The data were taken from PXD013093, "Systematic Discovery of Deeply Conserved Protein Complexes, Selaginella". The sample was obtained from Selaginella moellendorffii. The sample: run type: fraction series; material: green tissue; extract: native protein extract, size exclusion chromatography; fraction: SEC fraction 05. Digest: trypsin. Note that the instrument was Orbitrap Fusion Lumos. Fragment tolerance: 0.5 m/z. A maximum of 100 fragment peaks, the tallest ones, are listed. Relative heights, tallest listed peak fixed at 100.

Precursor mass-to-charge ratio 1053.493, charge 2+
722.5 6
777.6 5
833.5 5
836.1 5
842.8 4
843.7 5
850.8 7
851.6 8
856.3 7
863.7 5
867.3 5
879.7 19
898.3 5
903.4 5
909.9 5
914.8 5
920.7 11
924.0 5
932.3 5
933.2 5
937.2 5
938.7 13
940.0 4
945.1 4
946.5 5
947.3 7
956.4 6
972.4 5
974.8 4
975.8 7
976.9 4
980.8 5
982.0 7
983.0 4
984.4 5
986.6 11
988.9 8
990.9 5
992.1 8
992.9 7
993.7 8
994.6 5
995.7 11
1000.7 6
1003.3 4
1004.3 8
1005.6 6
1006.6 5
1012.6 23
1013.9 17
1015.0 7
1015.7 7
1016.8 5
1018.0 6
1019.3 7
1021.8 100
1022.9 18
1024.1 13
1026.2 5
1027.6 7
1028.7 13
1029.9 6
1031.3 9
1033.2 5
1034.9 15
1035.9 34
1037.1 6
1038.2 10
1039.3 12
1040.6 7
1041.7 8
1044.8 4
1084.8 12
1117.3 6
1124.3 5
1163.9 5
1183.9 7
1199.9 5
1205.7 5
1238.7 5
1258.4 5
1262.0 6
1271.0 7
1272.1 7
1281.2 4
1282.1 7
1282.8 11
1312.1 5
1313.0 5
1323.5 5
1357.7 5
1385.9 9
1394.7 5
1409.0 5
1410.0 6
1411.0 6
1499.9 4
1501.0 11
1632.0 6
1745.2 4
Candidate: LTM(ox)IMDDADAYKDEFLAK
Probability: 0.65
Other possibilities: LTMIM(ox)DDADAYKDEFLAK - 0.35
Marked peaks (top candidate): a8 or b15-H2O++ (879.7) | y9 (1084.8) | y13 (1501.0) | y8-H2O (995.7) | y12 (1385.9) | y7 (850.8) | y11 (1271.0) | y11 isotope (1272.1) | y14 (1632.0) | y10 (1199.9) | b11-H2O (1238.7) | b13 (1499.9)